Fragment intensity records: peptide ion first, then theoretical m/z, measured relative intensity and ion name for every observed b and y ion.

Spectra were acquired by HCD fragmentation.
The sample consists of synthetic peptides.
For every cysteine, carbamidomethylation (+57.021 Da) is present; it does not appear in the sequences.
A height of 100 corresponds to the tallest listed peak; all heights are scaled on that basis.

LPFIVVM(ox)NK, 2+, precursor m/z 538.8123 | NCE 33
147.11 24 y1
211.14 54 b2
261.16 23 y2
358.21 60 b3
408.19 35 y3
471.30 8 b4
482.27 66 y8^2
507.26 41 y4
606.33 76 y5
719.41 100 y6
866.48 75 y7
930.51 21 b8
963.53 16 y8

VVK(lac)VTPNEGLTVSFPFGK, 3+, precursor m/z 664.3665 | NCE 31
147.11 17 y1
199.14 29 b2
204.13 27 y2
300.19 24 b5^2
351.20 1 y3
391.22 4 y7^2
399.26 44 b3
448.26 100 y4
470.26 2 b8^2
498.28 4 y9^2
498.33 44 b4
498.77 27 b9^2
555.31 7 b10^2
595.32 15 y5
599.38 31 b5
648.34 7 y12^2
655.37 14 b12^2
682.36 66 y6
696.43 8 b6
696.86 7 y13^2
772.42 22 b14^2
781.42 17 y7
882.47 52 y8
939.51 8 b8
995.56 17 y9
996.54 8 b9
1052.58 3 y10
1210.67 2 b11

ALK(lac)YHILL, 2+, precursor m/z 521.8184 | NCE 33
132.10 20 y1
185.13 36 b2
245.19 30 y2
343.19 32 b5^2
358.27 3 y3
385.24 40 b3
399.73 12 b6^2
429.76 2 y6^2
486.30 4 y7^2
495.33 25 y4
548.31 7 b4
658.39 24 y5
685.37 100 b5
798.45 45 b6
858.51 65 y6
911.53 11 b7
971.59 5 y7

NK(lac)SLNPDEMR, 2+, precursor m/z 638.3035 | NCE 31
175.12 44 y1
306.16 18 y2
315.17 94 b2
402.20 19 b3
435.20 28 y3
437.71 2 y7^2
481.22 3 y8^2
550.23 17 y4
581.28 3 y9^2
647.28 72 y5
761.32 45 y6
874.41 31 y7
961.44 100 y8
1161.56 2 y9

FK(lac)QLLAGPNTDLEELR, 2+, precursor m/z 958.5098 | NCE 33
175.12 70 y1
288.20 22 y2
348.19 53 b2
476.25 51 b3
589.33 26 b4
659.37 24 y5
1086.54 51 y9
1143.56 100 y10
1214.60 91 y11
1327.69 51 y12
1440.77 25 y13

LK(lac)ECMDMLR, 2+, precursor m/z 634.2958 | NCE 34
175.12 71 y1
288.20 29 y2
314.21 100 b2
419.24 88 y3
443.25 21 b3
534.27 45 y4
665.31 58 y5

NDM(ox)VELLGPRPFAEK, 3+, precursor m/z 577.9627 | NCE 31
147.11 100 y1
230.08 33 b2
276.16 29 y2
347.19 11 y3
377.11 26 b3
451.25 22 y8^2
476.18 14 b4
494.26 14 y4
507.79 31 y9^2
564.33 32 y10^2
591.31 13 y5
628.85 56 y11^2
678.39 62 y12^2
718.31 1 b6
747.41 5 y6
751.91 33 y13^2
793.39 10 b14^2
809.42 27 y14^2
831.39 9 b7
844.47 17 y7
901.49 45 y8
1014.57 23 y9
1256.70 1 y11
1385.69 3 b12

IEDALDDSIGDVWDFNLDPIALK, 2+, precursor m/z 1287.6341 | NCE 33
147.11 16 y1
243.13 27 b2
260.20 13 y2
331.23 26 y3
358.16 30 b3
429.20 31 b4
541.37 100 y5
1030.59 25 y9
1331.70 13 y11
1602.82 14 y14

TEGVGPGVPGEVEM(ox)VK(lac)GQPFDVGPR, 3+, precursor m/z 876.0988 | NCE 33
165.10 8 y3^2
175.12 27 y1
231.10 6 b2
288.12 11 b3
428.26 18 y4
697.35 17 b8
787.41 30 y7
915.47 8 y8
972.49 100 y9
1149.55 8 b22^2
1172.61 13 y10

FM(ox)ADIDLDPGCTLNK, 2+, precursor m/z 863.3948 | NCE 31
147.11 87 y1
261.16 16 y2
295.11 100 b2
366.15 41 b3
374.24 7 y3
475.29 4 y4
481.18 57 b4
594.26 26 b5
635.32 15 y5
680.82 1 y12^2
709.29 8 b6
937.40 5 b8
1251.50 3 b11
1431.68 1 y13
1465.63 18 b13

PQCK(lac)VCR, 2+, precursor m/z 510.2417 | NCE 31
175.12 34 y1
226.12 100 b2
293.64 1 b4^2
335.15 1 y2
434.22 2 y3

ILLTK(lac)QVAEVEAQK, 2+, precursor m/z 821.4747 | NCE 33
147.11 34 y1
227.18 100 b2
275.17 12 y2
340.26 10 b3
346.21 33 y3
441.31 6 b4
470.30 5 b8^2
475.25 28 y4
574.32 25 y5
601.32 4 y10^2
641.42 5 b5
703.36 24 y6
774.40 60 y7
873.47 59 y8
1001.53 54 y9
1201.64 34 y10
1302.69 41 y11
1415.77 20 y12